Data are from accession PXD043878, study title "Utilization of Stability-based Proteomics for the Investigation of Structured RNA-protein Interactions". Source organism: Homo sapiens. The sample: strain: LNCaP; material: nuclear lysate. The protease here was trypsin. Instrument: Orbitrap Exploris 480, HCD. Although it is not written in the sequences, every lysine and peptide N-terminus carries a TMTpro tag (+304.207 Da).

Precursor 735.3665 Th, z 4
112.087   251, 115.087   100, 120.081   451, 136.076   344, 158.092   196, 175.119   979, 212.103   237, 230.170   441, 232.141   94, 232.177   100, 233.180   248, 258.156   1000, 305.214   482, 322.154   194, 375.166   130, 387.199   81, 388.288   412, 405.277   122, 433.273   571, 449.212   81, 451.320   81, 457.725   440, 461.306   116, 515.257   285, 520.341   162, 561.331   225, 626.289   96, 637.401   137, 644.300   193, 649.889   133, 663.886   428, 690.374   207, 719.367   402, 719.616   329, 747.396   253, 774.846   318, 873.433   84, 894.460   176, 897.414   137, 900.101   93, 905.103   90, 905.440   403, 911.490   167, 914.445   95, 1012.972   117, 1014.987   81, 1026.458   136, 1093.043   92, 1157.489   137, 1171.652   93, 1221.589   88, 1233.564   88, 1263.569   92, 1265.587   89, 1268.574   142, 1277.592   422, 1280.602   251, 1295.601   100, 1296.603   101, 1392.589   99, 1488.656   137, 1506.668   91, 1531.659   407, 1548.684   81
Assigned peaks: y1 +R at 175.119, y2 +M[Oxidation] at 322.154, b1 +Q at 433.273, b2 +Q at 561.331, b3 +E at 690.374, b4 +G at 747.396, b5 +F at 894.460, b6^2 +K at 663.886, y1-NH3 at 158.092, y2-CH4SO at 258.156, y3-CH4SO at 387.199, y4-CH4SO at 515.257, y5-CH4SO at 644.300, y7-CH4SO at 914.445, y12-CH4SO at 1548.684, a1 at 405.277, parent-CH4SO^4 at 719.367, PNY internal at 375.166, GFK internal at 637.401, imm R-NH3 at 112.087, imm F at 120.081, imm Y at 136.076, tag ion at 305.214, parent-CH4SO^4 iso1 at 719.616
Candidates, best first:
#1 QQEGFKPNYMENREQEM[Oxidation]R [80%]
#2 QQEGFKPNYM[Oxidation]ENREQEMR [10%]
Localization is not certain.
Organism: Homo sapiens